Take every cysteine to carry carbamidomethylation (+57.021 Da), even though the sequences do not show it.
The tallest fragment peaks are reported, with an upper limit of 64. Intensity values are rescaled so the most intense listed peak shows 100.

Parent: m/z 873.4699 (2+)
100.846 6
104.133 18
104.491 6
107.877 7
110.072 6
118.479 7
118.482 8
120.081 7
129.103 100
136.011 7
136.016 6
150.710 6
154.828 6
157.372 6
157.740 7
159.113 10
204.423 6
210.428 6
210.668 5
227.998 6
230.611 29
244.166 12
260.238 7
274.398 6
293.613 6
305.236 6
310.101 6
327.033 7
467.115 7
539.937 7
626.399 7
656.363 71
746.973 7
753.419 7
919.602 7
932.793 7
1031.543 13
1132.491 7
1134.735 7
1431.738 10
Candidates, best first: {"SVKSEALEFVPIDSPK": 0.90}
Modified residues: none; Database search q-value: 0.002; Protein: Lysine-rich nucleolar protein 1 (Knop1, Q9Z2Q2); Position in protein: 248-263; Species: Mus musculus; Residues the ladder does not order: S1-K3, S4-L7, E8-V10, P11-S14, P15-K16
Fragment matches: 244.166 is y2, 656.363 is y6, 1031.543 is y9, 1431.738 is y13, 129.103 is y1-H2O, 159.113 is a2, 120.081 is F immonium

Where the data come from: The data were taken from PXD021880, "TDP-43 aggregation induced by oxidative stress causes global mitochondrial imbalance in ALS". The sample was obtained from Mus musculus. The digestion used trypsin. Data acquired on Q Exactive HF. Fragment peaks have been charge-reduced to 1+ wherever their charge could be determined.